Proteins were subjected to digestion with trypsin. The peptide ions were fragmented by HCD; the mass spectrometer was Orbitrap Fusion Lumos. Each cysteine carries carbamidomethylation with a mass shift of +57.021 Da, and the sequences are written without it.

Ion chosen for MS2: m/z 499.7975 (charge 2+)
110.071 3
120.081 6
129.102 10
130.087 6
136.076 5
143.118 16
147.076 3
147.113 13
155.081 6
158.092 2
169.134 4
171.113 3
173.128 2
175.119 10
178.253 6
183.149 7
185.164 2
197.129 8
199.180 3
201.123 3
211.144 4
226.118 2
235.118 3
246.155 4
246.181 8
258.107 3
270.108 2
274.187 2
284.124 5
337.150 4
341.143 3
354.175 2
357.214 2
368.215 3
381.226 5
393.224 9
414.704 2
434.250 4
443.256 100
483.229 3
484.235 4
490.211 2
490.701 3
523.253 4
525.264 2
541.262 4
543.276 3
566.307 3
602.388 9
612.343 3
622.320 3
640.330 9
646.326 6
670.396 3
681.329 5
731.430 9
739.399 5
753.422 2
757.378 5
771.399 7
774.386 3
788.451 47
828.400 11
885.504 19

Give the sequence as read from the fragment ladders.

Taking the precursor at m/z 499.7975 with its charge of 2+, we get a neutral mass of 997.580 Da.

From a start of water plus a proton (19.018), the y ions read from the C-terminal end:
y1 147.113: +128.095 = K
y2 246.181: +99.068 = V
y 602.388: +356.207 = unidentified residues
y 731.430: +129.042 = E
y 788.451: +57.021 = G
y 885.504: +97.053 = P
What is left from the last y ion to MH+: 113.08 = L/I

Take a proton (1.007) as the start and read the b series from the N-terminus:
b2 211.144: +210.137 = a gap (could be L/I + P, in either order)
b 541.262: +330.118 = unidentified residues
b 753.422: +212.160 = a gap (could be L/I + V, in either order)
From: last b ion; to: whole peptide (MH+ - H2O); difference: 227.16 = a gap (could be A + R, or K + V, in either order)

b 541.262 plus y 602.388 differs from the neutral mass plus two protons by 144.05 = a gap (could be G + S, in either order)

Together the steps give LPGE(144.05 Da)(212.160 Da)VK, with each open stretch written as its mass. L stands for leucine or isoleucine, which have the same mass.

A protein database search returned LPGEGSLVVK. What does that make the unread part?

144.05 = GS (calculated 144.053)
212.160 = LV (calculated 212.152)
The peptide's calculated mass is 997.581 Da.

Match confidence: very high, 99%
Peaks accounted for:
mz,ion
129.102,y1-H2O
130.087,y1-NH3
147.113,y1
155.081,internal PG
173.128,internal SL-CO
183.149,a2
201.123,internal SL
211.144,b2
246.181,y2
284.124,internal PGE
341.143,internal PGEG
357.214,y7-H2O^2
434.250,y9-H2O^2
443.256,y9^2
523.253,b6-H2O
541.262,b6
602.388,y6
731.430,y7
753.422,b8
788.451,y8
885.504,y9